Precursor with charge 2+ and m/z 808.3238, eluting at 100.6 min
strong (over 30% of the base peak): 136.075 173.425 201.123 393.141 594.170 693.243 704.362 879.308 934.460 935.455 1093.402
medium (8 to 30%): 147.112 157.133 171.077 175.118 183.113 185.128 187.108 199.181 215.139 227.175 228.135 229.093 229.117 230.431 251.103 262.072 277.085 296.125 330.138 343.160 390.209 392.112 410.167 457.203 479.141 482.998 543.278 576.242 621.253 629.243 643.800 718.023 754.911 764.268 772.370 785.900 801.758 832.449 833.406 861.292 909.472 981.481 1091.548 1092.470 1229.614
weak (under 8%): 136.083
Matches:
1. M[Oxidation]EDSDVADVDINNY	confident, 99%
Mods: oxidation on M1
Theoretical neutral mass: 1614.6355 Da
Precursor error: -1.5 ppm
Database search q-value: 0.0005
From protein: 4-hydroxy-3-methylbut-2-enyl diphosphate reductase (ispH, C0D1C6)
Residues: 647-660
Precursor neutral mass: 1614.633 Da
Order not shown by the fragments: M1-E2, V9-D10, N13-Y14
Assignments:
136.075 imm Y
277.085 b2
296.125 y2
343.160 internal DIN
392.112 b3
393.141 y3-NH3
410.167 y3
457.203 internal DINN
479.141 b4
594.170 b5
621.253 y5-NH3
629.243 b6-CH4SO
693.243 b6
764.268 b7
861.292 b8-H2O
879.308 b8
1093.402 b10

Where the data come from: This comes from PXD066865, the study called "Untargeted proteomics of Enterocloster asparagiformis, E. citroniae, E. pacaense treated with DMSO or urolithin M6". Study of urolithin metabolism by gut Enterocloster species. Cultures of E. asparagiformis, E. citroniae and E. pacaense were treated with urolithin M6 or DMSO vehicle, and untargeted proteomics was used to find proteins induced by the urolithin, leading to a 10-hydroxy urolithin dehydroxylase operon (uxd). Sample conditions: material: cell lysate; treatment: vehicle (DMSO); time: 4 h. Enzyme: trypsin. Instrument for these spectra: Orbitrap Fusion.